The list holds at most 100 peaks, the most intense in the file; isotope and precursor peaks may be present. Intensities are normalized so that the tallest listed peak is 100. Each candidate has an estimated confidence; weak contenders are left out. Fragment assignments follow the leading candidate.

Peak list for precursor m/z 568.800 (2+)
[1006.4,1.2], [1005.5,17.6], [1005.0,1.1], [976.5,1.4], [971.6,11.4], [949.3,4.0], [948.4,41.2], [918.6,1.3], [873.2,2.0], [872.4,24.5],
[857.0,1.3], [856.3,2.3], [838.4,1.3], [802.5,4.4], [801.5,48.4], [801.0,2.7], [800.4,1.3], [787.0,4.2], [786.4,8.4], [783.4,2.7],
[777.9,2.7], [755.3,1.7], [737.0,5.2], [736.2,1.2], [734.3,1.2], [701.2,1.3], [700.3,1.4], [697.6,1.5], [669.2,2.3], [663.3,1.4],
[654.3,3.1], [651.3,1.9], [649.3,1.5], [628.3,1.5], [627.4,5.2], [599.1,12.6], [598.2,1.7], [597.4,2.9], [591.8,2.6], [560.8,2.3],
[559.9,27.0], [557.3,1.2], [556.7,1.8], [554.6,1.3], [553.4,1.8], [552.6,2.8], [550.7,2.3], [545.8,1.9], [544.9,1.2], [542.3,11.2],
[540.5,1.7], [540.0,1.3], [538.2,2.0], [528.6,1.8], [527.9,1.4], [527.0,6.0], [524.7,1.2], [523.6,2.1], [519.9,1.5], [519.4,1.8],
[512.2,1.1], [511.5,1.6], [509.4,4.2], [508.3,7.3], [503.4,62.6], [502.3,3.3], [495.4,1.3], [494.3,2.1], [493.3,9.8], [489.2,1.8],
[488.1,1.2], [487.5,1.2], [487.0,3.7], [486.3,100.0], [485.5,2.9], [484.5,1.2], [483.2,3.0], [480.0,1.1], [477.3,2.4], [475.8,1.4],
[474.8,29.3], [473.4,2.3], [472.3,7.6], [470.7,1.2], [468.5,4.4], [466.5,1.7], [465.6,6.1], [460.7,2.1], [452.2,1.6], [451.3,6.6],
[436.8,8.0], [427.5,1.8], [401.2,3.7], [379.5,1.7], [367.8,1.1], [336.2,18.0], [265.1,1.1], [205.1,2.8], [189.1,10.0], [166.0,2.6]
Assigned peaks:
mz,ion
189.1,y2 +GL
336.2,y3 +F
483.2,y4 +F
597.4,b2 +(+304.21)-YE
654.3,b3 +G
801.5,b4 +F
948.4,b5 +F
1005.5,b6 +G
783.4,b4-H2O
559.9,prec-H2O 2+
802.5,b4 M+1
949.3,b5 M+1
1006.4,b6 M+1
Peptide matches:
- (+304.21)-YEGFFGL (0.99)
Formula: C50[13C]7H78N8[15N]2O14; Calculated mass: 1135.5875 Da; Intensity explained: 29%; Bond coverage: 5 of 6; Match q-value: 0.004; Observed mass: 1135.585 Da; Peptide ends: one end was not made by the enzyme; Order not shown by the fragments: Y1-E2

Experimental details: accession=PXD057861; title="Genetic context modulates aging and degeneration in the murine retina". The sample derives from Mus musculus. Conditions of this sample: material: retina; mixed conditions: nine mouse strains at 4, 12 and 18 months, both sexes, plus pooled carrier channel. The enzyme used for digestion was trypsin. Fragmentation was carried out by CID, with Orbitrap Eclipse as the instrument. Fragment tolerance: 0.5 m/z.